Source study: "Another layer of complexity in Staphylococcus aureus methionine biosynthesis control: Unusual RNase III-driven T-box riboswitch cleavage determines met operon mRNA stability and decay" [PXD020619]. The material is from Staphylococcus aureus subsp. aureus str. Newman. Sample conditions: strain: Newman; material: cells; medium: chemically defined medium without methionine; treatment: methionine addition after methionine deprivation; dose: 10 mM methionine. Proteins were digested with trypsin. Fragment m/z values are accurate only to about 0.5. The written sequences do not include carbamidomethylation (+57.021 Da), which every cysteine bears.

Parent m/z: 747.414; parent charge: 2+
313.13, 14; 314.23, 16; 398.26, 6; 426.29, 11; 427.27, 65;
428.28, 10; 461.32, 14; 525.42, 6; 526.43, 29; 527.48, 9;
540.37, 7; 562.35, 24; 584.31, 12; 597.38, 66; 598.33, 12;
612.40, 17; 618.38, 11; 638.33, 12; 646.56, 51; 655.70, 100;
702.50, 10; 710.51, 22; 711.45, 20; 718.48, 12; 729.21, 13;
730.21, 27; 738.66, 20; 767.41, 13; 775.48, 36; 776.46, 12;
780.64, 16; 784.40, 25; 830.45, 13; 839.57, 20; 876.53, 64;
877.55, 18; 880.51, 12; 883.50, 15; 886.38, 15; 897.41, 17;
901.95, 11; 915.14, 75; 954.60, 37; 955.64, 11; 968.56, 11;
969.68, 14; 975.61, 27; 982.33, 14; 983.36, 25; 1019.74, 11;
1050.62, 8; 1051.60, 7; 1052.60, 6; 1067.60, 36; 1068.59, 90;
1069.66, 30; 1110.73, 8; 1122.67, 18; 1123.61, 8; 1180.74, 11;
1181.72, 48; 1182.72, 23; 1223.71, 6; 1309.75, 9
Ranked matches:
  LAQINDEIAVIER(+10) (0.99)
Modifications: a heavy SILAC label on R13 | Monoisotopic mass: 1492.8125 Da | Bond coverage: 10 of 12 | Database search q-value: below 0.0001 | Protein match: Uncharacterized protein (NWMN_1463, A0A0H3K8S8) | Location: 211-223 | Neutral mass: 1492.813 Da
Explained peaks:
* 313.13 = b3
* 314.23 = y2
* 398.26 = a4
* 426.29 = b4
* 427.27 = y3
* 428.28 = y3+i
* 526.43 = y4
* 527.48 = y4+i
* 540.37 = b5
* 597.38 = y5
* 598.33 = y5+i
* 638.33 = b6-NH3
* 646.56 = y11-H2O²⁺
* 655.70 = y11²⁺
* 710.51 = y6
* 738.66 = parent-H2O²⁺
* 767.41 = b7-NH3
* 784.40 = b7
* 839.57 = y7
* 880.51 = b8-NH3
* 897.41 = b8
* 954.60 = y8
* 955.64 = y8+i
* 968.56 = b9
* 1067.60 = b10
* 1068.59 = y9
* 1069.66 = y9+i
* 1180.74 = b11
* 1181.72 = y10
* 1182.72 = y10+i
* 1309.75 = y11 or b12